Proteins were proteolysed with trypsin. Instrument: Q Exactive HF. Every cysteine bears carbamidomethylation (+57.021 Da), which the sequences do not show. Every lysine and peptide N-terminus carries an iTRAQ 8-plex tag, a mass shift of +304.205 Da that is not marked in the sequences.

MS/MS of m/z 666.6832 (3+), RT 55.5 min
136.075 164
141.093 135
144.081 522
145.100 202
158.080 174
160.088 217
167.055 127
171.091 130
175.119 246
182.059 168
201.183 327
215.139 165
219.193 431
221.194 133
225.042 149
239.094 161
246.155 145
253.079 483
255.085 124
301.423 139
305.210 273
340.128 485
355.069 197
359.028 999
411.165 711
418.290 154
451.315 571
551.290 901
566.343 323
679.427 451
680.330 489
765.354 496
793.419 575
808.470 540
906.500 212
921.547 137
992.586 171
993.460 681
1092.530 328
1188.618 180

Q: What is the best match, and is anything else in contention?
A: TEDDIDVLLEFTQR
Posterior probability: 99%
Alternatives: n/a

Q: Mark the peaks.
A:
* 551.290 = y4
* 993.460 = b6
* 793.419 = y6
* 765.354 = b4
* 680.330 = y5
* 1092.530 = b7
* 305.210 = cleaved tag
* 175.119 = y1
* 906.500 = y7

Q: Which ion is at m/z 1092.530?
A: The ion observed at m/z 1092.530 is b7. It represents the first 7 residues (TEDDIDV), charge 1+.

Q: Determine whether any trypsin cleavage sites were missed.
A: No missed cleavages.

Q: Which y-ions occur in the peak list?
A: y1, y4, y5, y6 and y7.

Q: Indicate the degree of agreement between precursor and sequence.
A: Referenced to the computed m/z of 666.6826, the error is +0.9 ppm.